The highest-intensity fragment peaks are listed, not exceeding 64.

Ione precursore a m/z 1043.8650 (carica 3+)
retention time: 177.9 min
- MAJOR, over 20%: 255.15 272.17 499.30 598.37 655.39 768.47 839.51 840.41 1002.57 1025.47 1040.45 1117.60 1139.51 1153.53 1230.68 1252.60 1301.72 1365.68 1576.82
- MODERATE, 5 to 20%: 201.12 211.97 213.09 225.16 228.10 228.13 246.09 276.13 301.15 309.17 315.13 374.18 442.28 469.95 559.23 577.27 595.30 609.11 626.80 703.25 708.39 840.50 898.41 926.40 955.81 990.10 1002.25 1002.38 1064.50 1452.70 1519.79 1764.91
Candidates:
1) LGDDSAVMHVQVISTGSMALDYALGVGGLPR: 99%
Chemical formula: C135H221N37O44S2
Theoretical neutral mass: 3128.5635 Da
Cleavages seen: 19 of 30
Source protein: Protein RecA (recA, O52393)
Protein positions: 41-71
Organism: Chlorobaculum tepidum
Measured neutral mass: 3128.573 Da
Order taken from the database: L1-A6, V7-H9, S14-T15, S17-M18, G28-L29, P30-R31
Peak labels:
272.17  y2
442.28  y4
499.30  y5
598.37  y6
655.39  y7
768.47  y8
839.51  y9
1002.57  y10
1117.60  y11
1230.68  y12
1301.72  y13
1519.79  y15
1576.82  y16
1764.91  y18
559.23  b6
926.40  b9
1025.47  b10
1153.53  b11
577.27  b11++
1252.60  b12
626.80  b12++
1365.68  b13
1064.50  b21++
255.15  y2-NH3
840.41  b17-H2O++
898.41  a9
201.12  internal-IS
228.13  internal-VQ

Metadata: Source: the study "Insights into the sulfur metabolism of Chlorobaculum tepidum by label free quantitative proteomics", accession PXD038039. The analysed material came from Chlorobaculum tepidum TLS. The sample: material: whole cell lysate; time: 20 hours post incubation. Digestion was done with trypsin. Peptides were fragmented with HCD.